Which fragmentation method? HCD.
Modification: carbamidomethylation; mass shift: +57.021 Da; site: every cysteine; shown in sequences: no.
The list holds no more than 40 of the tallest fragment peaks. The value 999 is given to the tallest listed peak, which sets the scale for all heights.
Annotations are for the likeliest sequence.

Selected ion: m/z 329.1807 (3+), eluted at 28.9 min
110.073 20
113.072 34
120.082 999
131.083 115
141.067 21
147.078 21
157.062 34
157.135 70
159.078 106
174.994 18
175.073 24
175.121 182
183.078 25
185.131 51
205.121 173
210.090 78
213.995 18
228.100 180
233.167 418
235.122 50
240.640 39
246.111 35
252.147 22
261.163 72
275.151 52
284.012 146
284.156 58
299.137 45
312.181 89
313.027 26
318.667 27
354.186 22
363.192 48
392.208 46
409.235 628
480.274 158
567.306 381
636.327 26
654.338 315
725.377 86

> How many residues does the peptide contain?
Number of residues: 9.

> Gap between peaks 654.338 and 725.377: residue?
With a residue mass of 71.037, alanine (A) matches the gap of 71.039.

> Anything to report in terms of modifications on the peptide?
None to report.

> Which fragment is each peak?
y1 = 175.121, y2 = 312.181, y3 = 409.235, y3++ = 205.121, y4 = 480.274, y4++ = 240.640, y5 = 567.306, y5++ = 284.156, y6 = 654.338, y7 = 725.377, y7++ = 363.192, b2 = 261.163, y3-NH3 = 392.208, y5-H2O++ = 275.151, y6-H2O = 636.327, y6-H2O++ = 318.667, y7-H2O++ = 354.186, a2 = 233.167, internal AS-CO = 131.083, internal AS-H2O = 141.067, internal SS-CO = 147.078, internal SS-H2O = 157.062, internal LA-CO = 157.135, internal AS = 159.078, internal SS = 175.073, internal LA = 185.131, internal ASS-H2O = 228.100, internal PH = 235.122, internal ASS = 246.111, imm H = 110.073, imm F = 120.082

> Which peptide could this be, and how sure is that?
FLASSAPHR 99%

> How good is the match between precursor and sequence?
theoretical_mz=329.1786; error=+6.2 ppm.

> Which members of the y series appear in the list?
y1, y2, y3, y4, y5, y6 and y7.

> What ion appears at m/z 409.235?
The identity of the m/z 409.235 peak is y3: the last 3 residues (PHR), charge 1+.